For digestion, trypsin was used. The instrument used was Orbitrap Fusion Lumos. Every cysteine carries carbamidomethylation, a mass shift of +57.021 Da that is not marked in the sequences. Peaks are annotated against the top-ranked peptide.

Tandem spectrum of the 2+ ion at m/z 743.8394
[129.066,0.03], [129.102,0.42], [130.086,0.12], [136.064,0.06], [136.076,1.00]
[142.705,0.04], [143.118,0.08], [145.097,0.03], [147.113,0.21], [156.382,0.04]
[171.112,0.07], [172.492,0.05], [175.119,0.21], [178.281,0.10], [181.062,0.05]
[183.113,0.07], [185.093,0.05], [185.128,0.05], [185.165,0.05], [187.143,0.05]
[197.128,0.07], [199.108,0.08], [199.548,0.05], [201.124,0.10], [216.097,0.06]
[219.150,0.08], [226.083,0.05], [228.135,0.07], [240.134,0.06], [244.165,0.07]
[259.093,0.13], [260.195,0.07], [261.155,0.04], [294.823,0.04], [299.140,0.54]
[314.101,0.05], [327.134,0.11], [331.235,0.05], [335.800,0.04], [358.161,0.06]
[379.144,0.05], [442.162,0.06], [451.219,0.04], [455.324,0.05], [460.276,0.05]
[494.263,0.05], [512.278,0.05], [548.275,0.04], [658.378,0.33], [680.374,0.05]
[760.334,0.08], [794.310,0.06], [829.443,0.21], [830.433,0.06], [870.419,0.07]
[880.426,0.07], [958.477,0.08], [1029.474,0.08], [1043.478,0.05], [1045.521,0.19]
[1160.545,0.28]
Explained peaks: y1 147.113; y2 260.195; y3 331.235; y4 460.276; y6 658.378; y8 829.443; y9 958.477; y10 1045.521; y11 1160.545; b2 327.134; b3 442.162; y1-18 129.102; y1-17 130.086; a2 299.140; int. PT-28 171.112; int. AL 185.128; int. PT 199.108; immonium Y 136.076
Candidate peptides: {"YYDSEGNPTEALK": 0.99}
Modifications: none
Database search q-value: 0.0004
Observed mass: 1485.664 Da
Residues whose order the peaks leave open: G6-N7, P8-T9